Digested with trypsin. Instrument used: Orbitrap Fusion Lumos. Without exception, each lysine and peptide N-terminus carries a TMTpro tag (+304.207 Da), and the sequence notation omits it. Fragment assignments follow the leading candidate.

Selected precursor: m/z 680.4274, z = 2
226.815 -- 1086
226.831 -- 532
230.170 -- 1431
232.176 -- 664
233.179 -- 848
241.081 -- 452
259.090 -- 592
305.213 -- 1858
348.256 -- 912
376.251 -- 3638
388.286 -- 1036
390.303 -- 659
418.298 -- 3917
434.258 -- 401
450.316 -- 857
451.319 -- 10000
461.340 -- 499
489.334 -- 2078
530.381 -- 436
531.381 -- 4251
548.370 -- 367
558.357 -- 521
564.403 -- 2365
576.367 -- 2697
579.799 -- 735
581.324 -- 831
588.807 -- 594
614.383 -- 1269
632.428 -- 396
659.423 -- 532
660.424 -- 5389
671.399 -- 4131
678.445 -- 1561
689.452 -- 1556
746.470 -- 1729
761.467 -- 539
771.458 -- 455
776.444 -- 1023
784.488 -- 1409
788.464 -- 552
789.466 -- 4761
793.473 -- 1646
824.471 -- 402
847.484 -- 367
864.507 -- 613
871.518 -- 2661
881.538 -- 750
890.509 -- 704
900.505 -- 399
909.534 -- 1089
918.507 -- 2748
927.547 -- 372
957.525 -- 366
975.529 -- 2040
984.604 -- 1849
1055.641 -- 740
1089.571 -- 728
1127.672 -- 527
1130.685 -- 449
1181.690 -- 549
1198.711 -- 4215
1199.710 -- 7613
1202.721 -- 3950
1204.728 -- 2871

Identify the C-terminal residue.
Residue: lysine (K).

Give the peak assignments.
451.319 is y(1), 614.383 is y(2), 671.399 is y(3), 784.488 is y(4), 871.518 is y(5), 984.604 is y(6), 376.251 is b(1), 489.334 is b(2), 576.367 is b(3), 689.452 is b(4), 746.470 is b(5), 909.534 is b(6), 558.357 is b(3)-H2O, 348.256 is a(1), 461.340 is a(2), 548.370 is a(3), 881.538 is a(6), 305.213 is cleaved tag

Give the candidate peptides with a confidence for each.
ALSLGYK - secure
Probable second peptide in the scan: LLEEEGNSADNLK, charge 3, m/z 680.71; its peaks: 531.381 is b(2), 564.403 is y(2), 660.424 is b(3), 678.445 is y(3), 789.466 is b(4), 793.473 is y(4), 864.507 is y(5), 918.507 is b(5), 975.529 is b(6), 1089.571 is b(7)